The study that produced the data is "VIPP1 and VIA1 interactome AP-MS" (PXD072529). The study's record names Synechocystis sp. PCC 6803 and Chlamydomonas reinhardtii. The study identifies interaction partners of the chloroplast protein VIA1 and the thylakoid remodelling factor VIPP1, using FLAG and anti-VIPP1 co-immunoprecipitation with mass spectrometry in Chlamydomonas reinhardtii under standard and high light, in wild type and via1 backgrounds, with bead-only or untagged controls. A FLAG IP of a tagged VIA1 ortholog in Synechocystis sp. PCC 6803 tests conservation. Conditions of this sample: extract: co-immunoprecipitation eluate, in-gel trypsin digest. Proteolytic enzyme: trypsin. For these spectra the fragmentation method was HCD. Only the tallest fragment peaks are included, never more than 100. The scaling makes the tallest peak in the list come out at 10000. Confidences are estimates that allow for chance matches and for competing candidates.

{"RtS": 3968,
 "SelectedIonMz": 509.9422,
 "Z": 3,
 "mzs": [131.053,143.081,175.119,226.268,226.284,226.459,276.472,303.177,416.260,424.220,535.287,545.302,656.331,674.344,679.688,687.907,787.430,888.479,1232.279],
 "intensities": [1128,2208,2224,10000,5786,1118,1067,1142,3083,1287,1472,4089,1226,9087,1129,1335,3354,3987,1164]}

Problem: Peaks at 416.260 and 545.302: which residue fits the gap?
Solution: Peak-to-peak difference 129.042; matches glutamate (E), residue mass 129.043.

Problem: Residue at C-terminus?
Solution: Arginine (R).

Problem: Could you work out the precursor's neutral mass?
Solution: 1526.805 Da = 3 × (m/z − 1.00728).

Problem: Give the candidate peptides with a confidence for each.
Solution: AAIANAQTLEEIQR, 99%

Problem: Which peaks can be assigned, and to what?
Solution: 175.119 -> y1; 303.177 -> y2; 416.260 -> y3; 545.302 -> y4; 674.344 -> y5; 787.430 -> y6; 888.479 -> y7; 143.081 -> b2; 656.331 -> y5-H2O; 535.287 -> y9-H2O^2; 424.220 -> b5-NH3

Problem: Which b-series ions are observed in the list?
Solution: b2.

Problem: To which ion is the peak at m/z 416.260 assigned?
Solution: m/z 416.260 is identified as y3, representing the last 3 residues (IQR), charge 1+.

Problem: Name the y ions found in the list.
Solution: y1, y2, y3, y4, y5, y6 and y7.

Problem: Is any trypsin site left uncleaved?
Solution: There are none.